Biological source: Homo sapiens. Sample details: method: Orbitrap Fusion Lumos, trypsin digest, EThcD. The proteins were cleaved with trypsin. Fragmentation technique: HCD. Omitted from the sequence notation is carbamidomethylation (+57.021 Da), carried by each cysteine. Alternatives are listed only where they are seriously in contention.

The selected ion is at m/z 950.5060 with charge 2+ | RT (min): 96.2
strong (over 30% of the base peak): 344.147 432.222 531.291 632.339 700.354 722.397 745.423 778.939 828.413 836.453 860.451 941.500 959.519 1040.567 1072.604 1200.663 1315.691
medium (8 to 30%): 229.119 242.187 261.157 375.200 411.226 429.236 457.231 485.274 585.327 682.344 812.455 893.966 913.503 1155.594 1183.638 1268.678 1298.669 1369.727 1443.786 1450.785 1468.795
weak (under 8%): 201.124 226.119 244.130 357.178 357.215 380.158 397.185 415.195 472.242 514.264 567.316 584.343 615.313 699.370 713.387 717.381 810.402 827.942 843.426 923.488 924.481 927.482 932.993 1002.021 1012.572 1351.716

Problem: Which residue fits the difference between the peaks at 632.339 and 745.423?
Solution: The peaks are 113.084 apart, matching leucine or isoleucine (L/I) with residue mass 113.084.

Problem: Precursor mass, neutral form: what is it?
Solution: The value is 1898.997 Da, the product of (m/z − 1.00728) and 2.

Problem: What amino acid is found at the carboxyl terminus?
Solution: That is lysine (K).

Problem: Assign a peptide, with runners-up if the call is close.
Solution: IDDLKDQIVDLTVGNNK [0.99]

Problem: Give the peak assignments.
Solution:
261.157	y2
375.200	y3
432.222	y4
531.291	y5
632.339	y6
745.423	y7
860.451	y8
959.519	y9
1072.604	y10
1200.663	y11
1315.691	y12
1443.786	y13
722.397	y13++
778.939	y14++
836.453	y15++
893.966	y16++
229.119	b2
344.147	b3
457.231	b4
585.327	b5
700.354	b6
828.413	b7
941.500	b8
1040.567	b9
1155.594	b10
1268.678	b11
1369.727	b12
1468.795	b13
244.130	y2-NH3
415.195	y4-NH3
514.264	y5-NH3
615.313	y6-NH3
843.426	y8-NH3
1183.638	y11-NH3
1298.669	y12-NH3
713.387	y13-H2O++
827.942	y15-NH3++
567.316	b5-H2O
682.344	b6-H2O
810.402	b7-H2O
923.488	b8-H2O
1351.716	b12-H2O
1450.785	b13-H2O
201.124	a2
429.236	a4
913.503	a8
1012.572	a9
242.187	int. LK
357.178	int. DQI
357.215	int. DLK
472.242	int. DDLK
485.274	int. LKDQ

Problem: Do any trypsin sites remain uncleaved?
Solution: Count: 1. Location: after K5.

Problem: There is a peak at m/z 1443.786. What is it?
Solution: The ion y13 gives the peak at m/z 1443.786; it corresponds to the last 13 residues (KDQIVDLTVGNNK), charge 1+.